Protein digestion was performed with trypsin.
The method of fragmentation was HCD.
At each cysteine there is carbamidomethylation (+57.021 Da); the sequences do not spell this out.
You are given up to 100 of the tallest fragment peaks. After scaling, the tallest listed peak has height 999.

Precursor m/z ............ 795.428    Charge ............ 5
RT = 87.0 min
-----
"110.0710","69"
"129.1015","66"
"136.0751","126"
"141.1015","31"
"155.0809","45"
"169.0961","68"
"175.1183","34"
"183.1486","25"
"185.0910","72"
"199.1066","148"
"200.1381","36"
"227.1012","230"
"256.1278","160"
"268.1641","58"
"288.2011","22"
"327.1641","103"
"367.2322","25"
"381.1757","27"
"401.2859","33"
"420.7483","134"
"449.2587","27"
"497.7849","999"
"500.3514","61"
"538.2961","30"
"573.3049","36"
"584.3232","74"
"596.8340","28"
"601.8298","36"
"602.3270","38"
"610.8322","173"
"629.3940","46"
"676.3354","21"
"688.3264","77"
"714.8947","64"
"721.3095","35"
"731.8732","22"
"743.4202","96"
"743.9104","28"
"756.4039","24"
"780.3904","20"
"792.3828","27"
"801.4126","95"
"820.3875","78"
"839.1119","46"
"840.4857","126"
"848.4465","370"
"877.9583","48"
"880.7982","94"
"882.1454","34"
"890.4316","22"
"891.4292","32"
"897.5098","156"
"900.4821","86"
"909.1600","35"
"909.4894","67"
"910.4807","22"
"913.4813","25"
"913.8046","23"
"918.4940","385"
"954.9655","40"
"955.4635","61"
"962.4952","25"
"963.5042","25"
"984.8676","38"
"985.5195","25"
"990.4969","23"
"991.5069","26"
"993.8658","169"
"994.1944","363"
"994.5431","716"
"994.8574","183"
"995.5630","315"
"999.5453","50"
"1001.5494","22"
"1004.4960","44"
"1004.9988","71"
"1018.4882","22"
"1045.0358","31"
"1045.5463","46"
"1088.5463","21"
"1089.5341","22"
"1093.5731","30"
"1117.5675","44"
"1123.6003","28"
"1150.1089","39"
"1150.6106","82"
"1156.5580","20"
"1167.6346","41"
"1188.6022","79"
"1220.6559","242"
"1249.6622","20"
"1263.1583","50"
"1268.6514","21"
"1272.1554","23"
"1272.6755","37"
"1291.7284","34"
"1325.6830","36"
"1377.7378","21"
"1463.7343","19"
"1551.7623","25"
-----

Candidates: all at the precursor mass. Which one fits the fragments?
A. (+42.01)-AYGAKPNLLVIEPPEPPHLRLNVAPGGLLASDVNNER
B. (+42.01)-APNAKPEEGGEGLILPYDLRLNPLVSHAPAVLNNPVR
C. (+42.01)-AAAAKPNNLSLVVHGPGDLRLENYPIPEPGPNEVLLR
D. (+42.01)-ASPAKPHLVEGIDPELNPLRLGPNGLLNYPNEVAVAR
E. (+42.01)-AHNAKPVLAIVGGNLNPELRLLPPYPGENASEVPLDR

Candidate C. Counting the matched b and y ions gives 2 for A, 3 for B, 25 for C, 1 for D and 2 for E.

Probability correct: 0.99
Peak identities:
imm H: 110.0710
imm Y: 136.0751
int. GP: 155.0809
y1: 175.1183
b2: 185.0910
int. PE-CO: 199.1066
int. AK: 200.1381
int. PE: 227.1012
b3: 256.1278
y2: 288.2011
b4: 327.1641
int. PEPG: 381.1757
y3: 401.2859
y7++: 420.7483
y8++: 449.2587
y9++: 497.7849
y4: 500.3514
b11-H2O++: 538.2961
b12++: 596.8340
y11-H2O++: 601.8298
y11-H2O++ isotope: 602.3270
y11++: 610.8322
y5: 629.3940
b14++: 714.8947
b8: 780.3904
y7: 840.4857
b24+++: 848.4465
b18++: 877.9583
b25+++: 880.7982
y8: 897.5098
b26+++: 918.4940
b10-H2O: 962.4952
b10-H2O isotope: 963.5042
y10: 1123.6003
y11: 1220.6559
b24-H2O++: 1263.1583
b24++: 1272.1554
b13: 1291.7284